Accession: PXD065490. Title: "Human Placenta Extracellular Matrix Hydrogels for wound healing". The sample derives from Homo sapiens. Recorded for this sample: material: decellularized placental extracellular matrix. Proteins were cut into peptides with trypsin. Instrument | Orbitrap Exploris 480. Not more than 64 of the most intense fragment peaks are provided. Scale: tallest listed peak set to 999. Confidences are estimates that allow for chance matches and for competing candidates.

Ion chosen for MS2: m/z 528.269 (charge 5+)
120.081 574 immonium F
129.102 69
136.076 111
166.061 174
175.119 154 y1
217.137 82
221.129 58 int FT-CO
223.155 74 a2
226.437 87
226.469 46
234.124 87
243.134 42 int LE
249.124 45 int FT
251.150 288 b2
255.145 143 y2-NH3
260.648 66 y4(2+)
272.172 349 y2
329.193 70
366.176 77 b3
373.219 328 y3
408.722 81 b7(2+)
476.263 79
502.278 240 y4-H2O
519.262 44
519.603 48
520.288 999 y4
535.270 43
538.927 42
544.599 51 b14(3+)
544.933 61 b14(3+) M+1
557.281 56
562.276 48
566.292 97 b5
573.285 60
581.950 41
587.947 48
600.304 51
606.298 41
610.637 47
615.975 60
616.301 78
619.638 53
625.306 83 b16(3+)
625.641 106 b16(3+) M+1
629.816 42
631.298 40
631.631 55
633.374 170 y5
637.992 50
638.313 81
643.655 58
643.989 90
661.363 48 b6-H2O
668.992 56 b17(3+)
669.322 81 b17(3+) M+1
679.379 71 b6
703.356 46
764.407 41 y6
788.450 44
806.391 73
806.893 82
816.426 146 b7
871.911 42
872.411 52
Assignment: IHDLSLHPDETKNMLEMIFTPR - secure, 99%
Mods: none
Chemical formula: C116H185N31O35S2
Calculated mass: 2636.3091 Da
Matched intensity: 66%
Backbone bonds with an ion: 12 of 21
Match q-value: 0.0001
Organism: Homo sapiens
Measured neutral mass: 2636.309 Da